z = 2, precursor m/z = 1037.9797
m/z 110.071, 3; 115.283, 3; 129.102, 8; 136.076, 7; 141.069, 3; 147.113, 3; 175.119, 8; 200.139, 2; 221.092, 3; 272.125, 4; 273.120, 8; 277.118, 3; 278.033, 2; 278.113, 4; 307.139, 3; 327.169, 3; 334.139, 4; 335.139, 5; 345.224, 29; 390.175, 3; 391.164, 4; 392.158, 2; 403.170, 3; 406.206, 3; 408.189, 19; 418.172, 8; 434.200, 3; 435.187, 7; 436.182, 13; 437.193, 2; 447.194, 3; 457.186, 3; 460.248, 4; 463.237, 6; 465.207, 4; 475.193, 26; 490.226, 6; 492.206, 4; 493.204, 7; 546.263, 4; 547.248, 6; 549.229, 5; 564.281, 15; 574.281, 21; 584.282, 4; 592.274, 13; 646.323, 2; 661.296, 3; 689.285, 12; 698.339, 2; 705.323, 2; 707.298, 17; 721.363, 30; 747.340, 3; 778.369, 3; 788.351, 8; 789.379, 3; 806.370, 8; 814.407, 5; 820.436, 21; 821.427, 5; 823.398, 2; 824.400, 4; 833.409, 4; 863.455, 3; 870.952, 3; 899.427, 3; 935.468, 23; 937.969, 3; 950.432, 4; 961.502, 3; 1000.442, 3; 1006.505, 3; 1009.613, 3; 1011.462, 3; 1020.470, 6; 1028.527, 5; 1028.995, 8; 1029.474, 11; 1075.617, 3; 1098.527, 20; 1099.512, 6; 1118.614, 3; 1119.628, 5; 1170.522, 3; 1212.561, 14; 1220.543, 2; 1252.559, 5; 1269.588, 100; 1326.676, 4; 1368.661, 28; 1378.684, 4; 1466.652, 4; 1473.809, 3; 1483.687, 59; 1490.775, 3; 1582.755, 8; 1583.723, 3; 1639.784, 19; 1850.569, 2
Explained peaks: 1269.588: y_11, 1483.687: y_13, 721.363: y_6, 345.224: y_3, 1368.661: y_12, 475.193: b_6-H2O, 935.468: y_8, 820.436: y_7, 1098.527: y_9, 1639.784: y_15, 408.189: a_5, 707.298: b_8, 564.281: a_7, 1212.561: y_10, 592.274: b_7, 436.182: b_5, 689.285: b_8-H2O, 1029.474: precursor-NH3++, 806.370: b_9, 788.351: b_9-H2O, 1582.755: y_14, 175.119: y_1, 273.120: b_4, 418.172: b_5-H2O, 493.204: b_6, 435.187: int YGVD, 136.076: Imm-Y, 1252.559: y_11-NH3, 335.139: int GNY, 460.248: y_4, 465.207: a_6, 272.125: int GVD, 1466.652: y_13-NH3, 950.432: y_18-NH3++, 278.113: int NY, 492.206: int NYDV, 221.092: int GY
Top candidate: TGGGYGVDVGNYDVFNDGIR (99%)
PTMs: none
Mass error: +2.7 ppm
Explained intensity: 70%
Bond coverage: 14 of 19
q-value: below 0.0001
Protein match: Nicotinic acid mononucleotide adenyltransferase (Celly_1102, F0RFI3)
Residues: 87-106
Organism: Cellulophaga lytica
Measured neutral mass: 2073.945 Da
Order not fixed by the main ion series: T1-G4, F15-N16, G18-I19

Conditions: The study covers Cellulophaga lytica and Pseudosulfitobacter pseudonitzschiae. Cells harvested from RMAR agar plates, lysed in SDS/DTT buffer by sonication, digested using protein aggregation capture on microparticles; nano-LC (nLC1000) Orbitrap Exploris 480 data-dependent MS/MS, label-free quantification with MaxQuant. For digestion, trypsin was used. Fragment spectra were generated by HCD and measured on Orbitrap Exploris 480.